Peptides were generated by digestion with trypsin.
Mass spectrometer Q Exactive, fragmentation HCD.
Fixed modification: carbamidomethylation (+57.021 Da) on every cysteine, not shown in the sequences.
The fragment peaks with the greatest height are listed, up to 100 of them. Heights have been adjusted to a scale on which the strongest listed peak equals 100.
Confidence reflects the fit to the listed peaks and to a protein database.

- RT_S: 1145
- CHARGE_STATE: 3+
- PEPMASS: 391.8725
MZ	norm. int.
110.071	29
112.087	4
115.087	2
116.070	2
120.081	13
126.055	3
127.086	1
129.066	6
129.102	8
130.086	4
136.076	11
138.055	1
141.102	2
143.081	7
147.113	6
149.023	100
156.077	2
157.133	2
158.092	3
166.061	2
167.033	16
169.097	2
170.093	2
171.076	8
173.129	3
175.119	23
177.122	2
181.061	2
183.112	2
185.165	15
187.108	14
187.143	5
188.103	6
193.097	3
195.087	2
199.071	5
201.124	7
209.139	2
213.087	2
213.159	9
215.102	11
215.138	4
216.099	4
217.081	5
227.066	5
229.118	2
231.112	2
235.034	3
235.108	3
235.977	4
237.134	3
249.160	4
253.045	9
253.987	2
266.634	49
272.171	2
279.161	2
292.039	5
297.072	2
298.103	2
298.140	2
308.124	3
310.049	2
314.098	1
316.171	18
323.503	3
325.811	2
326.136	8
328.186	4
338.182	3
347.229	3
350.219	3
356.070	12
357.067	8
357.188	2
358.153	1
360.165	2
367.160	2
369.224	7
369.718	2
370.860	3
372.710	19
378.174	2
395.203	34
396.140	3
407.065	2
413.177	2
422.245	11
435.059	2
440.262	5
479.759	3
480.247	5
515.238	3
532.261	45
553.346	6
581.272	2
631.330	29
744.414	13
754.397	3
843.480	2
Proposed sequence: NTDVIVHGYR - 50% or NTDVLVHGYR - 50%
Leucine and isoleucine cannot be told apart here.
Precursor neutral mass: 1172.596 Da
Peak identities (best match):
* 175.119 = y1
* 338.182 = y2
* 395.203 = y3
* 532.261 = y4
* 266.634 = y4²⁺
* 631.330 = y5
* 316.171 = y5²⁺
* 744.414 = y6
* 372.710 = y6²⁺
* 843.480 = y7
* 422.245 = y7²⁺
* 479.759 = y8²⁺
* 216.099 = b2
* 158.092 = y1-NH3
* 378.174 = y3-NH3
* 515.238 = y4-NH3
* 199.071 = b2-NH3
* 314.098 = b3-NH3
* 188.103 = a2
* 185.165 = internal VI-CO
* 187.108 = internal DV-CO
* 195.087 = internal HG
* 209.139 = internal VH-CO
* 213.159 = internal VI
* 215.102 = internal DV
* 217.081 = internal TD
* 237.134 = internal VH
* 328.186 = internal DVI
* 350.219 = internal IVH
* 358.153 = internal HGY
* 110.071 = immonium H
* 112.087 = immonium R-NH3
* 136.076 = immonium Y